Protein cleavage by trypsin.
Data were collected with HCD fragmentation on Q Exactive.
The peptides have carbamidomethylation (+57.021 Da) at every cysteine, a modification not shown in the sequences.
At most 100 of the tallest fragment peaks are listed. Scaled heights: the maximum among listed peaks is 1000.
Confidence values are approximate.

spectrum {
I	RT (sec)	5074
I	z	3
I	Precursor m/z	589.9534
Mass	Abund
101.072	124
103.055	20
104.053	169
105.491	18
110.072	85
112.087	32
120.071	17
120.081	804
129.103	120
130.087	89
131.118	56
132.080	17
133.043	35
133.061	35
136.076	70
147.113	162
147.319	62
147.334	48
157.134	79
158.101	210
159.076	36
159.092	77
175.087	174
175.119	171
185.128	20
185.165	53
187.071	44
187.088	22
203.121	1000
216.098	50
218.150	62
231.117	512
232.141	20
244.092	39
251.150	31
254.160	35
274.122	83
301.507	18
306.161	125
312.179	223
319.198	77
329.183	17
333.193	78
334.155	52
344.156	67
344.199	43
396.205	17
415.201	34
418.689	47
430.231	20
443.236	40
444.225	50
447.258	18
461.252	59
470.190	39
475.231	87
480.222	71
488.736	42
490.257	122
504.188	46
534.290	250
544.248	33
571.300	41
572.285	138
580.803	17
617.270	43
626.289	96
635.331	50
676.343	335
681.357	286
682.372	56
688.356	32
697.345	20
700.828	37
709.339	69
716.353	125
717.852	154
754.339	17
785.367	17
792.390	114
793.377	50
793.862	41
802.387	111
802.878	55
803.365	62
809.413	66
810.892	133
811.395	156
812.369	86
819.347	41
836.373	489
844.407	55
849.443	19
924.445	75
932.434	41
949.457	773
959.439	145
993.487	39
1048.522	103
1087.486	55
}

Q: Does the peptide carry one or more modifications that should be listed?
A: No, nothing to report.

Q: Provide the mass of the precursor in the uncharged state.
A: Mass (neutral) 1766.838 Da, computed as (m/z − 1.00728) × 3.

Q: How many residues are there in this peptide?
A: Peptide length = 14 residues.

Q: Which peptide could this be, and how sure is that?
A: FWRPEQDQFSQTAK
Estimated probability: 99%

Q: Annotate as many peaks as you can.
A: 120.081 (immonium F), 681.357 (y6), 534.290 (y5), 147.113 (y1), 811.395 (y13++ iso1), 717.852 (y12++), 959.439 (b7), 810.892 (y13++), 306.161 (a2), 716.353 (b5), 101.072 (immonium Q), 490.257 (b3), 129.103 (y1-H2O), 792.390 (y7-NH3), 802.387 (y13-NH3++), 130.087 (y1-NH3), 159.092 (immonium W), 319.198 (y3), 924.445 (y8), 480.222 (b7++), 709.339 (y12-NH3++), 809.413 (y7), 218.150 (y2), 1087.486 (b8), 844.407 (b6), 334.155 (b2), 470.190 (int. PEQD), 544.248 (b8++), 112.087 (immonium R-NH3), 688.356 (a5), 430.231 (y4-NH3), 447.258 (y4), 396.205 (y7-H2O++)

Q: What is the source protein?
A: Dynactin subunit 2 (DCTN2, A0A8V0ZTS5, Gallus gallus), residues 216 to 229.

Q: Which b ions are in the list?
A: b2, b3, b5, b6, b7 and b8.

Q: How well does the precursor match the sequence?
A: Error in ppm: +0.4 (calculated m/z 589.9532).